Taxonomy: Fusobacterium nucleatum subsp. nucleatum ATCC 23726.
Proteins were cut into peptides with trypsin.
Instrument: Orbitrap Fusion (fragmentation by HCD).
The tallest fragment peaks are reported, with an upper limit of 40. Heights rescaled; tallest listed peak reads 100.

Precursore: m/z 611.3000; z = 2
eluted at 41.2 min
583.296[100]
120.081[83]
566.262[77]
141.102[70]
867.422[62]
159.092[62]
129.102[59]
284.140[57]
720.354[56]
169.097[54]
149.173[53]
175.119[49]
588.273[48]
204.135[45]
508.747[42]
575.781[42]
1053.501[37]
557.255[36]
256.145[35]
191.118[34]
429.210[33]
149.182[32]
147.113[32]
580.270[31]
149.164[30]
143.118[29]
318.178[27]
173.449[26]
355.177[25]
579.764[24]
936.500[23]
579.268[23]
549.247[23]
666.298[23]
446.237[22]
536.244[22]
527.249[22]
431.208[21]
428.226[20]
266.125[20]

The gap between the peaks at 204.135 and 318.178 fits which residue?
Delta = 114.043; match: asparagine (N) (residue mass 114.043).

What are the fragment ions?
583.296: y5
120.081: immonium F
141.102: a2
867.422: y7
159.092: immonium W
129.102: y1-H2O
284.140: int. PW
720.354: y6
169.097: b2
204.135: y2
575.781: y9++
1053.501: y8
256.145: int. PW-CO
429.210: y4-NH3
147.113: y1
318.178: y3
355.177: b3
446.237: y4
527.249: y8++
431.208: int. PWF
428.226: y4-H2O
266.125: int. HQ

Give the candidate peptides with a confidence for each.
APWFHHQNGK (99%)

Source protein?
glycerophosphodiester phosphodiesterase (glpQ, D5REY0), residues 168 to 177.

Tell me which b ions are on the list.
b2 and b3.